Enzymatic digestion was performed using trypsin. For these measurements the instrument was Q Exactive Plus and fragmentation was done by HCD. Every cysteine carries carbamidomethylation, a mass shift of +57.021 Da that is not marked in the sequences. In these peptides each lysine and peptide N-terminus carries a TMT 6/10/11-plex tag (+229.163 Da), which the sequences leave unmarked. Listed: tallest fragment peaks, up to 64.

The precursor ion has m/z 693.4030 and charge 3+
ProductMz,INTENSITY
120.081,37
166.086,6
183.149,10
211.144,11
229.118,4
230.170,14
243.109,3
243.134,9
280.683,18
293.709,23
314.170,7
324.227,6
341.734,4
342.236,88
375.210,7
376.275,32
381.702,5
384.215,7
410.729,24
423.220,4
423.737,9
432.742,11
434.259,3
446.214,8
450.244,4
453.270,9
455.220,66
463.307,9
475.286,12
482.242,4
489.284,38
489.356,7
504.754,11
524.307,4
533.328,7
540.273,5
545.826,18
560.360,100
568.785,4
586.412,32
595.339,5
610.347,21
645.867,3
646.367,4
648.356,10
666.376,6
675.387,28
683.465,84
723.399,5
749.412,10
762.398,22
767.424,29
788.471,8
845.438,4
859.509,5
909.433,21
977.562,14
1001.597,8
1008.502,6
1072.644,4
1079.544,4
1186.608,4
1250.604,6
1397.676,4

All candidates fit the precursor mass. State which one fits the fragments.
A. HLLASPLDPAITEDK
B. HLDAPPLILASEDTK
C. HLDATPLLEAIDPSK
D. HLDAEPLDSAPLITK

The answer is C. b and y ion matches: 1 for A, 3 for B, 17 for C and 3 for D.

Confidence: 99%
Assigned peaks: 230.17 [cleaved tag]; 280.68 [y3++]; 314.17 [int LEA]; 324.23 [int PLL]; 375.21 [b5-H2O++]; 376.28 [y1]; 384.22 [b5++]; 423.74 [b6-H2O++]; 432.74 [b6++]; 453.27 [int PLLE]; 463.31 [y2]; 489.28 [b7++]; 524.31 [int PLLEA]; 545.83 [b8++]; 560.36 [y3]; 595.34 [b3]; 610.35 [b9++]; 645.87 [b10++]; 646.37 [b10++ iso1]; 666.38 [b4]; 675.39 [y4]; 749.41 [b5-H2O]; 767.42 [b5]; 788.47 [y5]; 859.51 [y6]; 977.56 [b7]; 1072.64 [b8-H2O]
Likely interfering peptide: GFVDNM(ox)VAGGGFPPIK/3 at m/z 694.05, with 434.26 [b2]; 489.36 [y2]; 533.33 [b3]; 586.41 [y3]; 648.36 [b4]; 683.47 [y4]; 762.40 [b5]; 909.43 [b6]; 1001.60 [y8]; 1008.50 [b7]; 1079.54 [b8]; 1250.60 [b11]; 1397.68 [b12]